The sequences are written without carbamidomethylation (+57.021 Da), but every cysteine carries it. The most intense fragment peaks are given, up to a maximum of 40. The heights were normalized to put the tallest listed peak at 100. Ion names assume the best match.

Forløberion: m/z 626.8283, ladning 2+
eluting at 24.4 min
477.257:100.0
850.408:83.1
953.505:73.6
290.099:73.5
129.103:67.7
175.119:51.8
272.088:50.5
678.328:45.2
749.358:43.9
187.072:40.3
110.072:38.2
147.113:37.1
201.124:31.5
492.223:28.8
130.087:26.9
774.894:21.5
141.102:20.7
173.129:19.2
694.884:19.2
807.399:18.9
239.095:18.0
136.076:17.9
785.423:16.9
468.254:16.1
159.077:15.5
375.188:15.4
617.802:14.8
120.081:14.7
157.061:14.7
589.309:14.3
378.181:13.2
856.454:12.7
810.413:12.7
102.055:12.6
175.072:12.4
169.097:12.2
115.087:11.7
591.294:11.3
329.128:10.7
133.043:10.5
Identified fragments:
m/z 477.257: y9++
m/z 953.505: y9
m/z 129.103: y1-H2O
m/z 187.072: b2
m/z 110.072: Imm-H
m/z 147.113: y1
m/z 130.087: y1-NH3
m/z 785.423: y7
m/z 159.077: a2
m/z 856.454: y8
m/z 102.055: Imm-E
Candidate peptides:
- GEIPATHSLAEK (prob. 90%)
Modifications: none
Monoisotopic mass: 1251.6459 Da
Explained intensity: 38%
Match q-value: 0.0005

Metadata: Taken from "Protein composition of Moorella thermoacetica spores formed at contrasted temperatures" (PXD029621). The sample material stems from Moorella thermoacetica ATCC 39073. Conditions of this sample: strain: ATCC 39073; material: spores; treatment: sporulation at 55 °C; medium: meat liver agar; extract: total spore protein extract. Proteins were subjected to digestion with trypsin. MS instrument: Exactive Plus | fragmentation: HCD.